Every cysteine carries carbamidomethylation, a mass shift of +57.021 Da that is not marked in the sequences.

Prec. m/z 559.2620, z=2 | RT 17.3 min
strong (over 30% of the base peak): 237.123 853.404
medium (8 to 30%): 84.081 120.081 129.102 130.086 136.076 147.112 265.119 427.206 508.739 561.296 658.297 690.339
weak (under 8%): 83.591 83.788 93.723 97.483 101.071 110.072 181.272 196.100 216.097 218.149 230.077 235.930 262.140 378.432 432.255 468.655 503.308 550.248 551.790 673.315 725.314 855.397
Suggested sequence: TYYEEREK
Assignment confidence: 99%
Modified residues: none
Chemical formula: C49H72N12O18
Precursor mass error: +0.6 ppm
Explained intensity: 74%
Protein: Glycine--tRNA ligase alpha subunit (glyQ, A0ABM5LYU9)
Organism: Bacillus atrophaeus
Precursor neutral mass: 1116.509 Da
Peak annotations: 147.112 y1 +K, 432.255 y3 +RE, 561.296 y4 +E, 690.339 y5 +E, 853.404 y6 +Y, 427.206 y6^2+, 508.739 y7^2+ +Y, 265.119 b2 +TY, 129.102 y1-H2O, 130.086 y1-NH3, 673.315 y5-NH3, 237.123 a2, 550.248 precursor-H2O^2+, 84.081 imm(K-NH3), 136.076 imm(Y)

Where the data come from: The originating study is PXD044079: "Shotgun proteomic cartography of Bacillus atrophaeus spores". Sample from Bacillus atrophaeus ATCC 9372. The peptides come from proteins digested with trypsin. Measured on Q Exactive HF.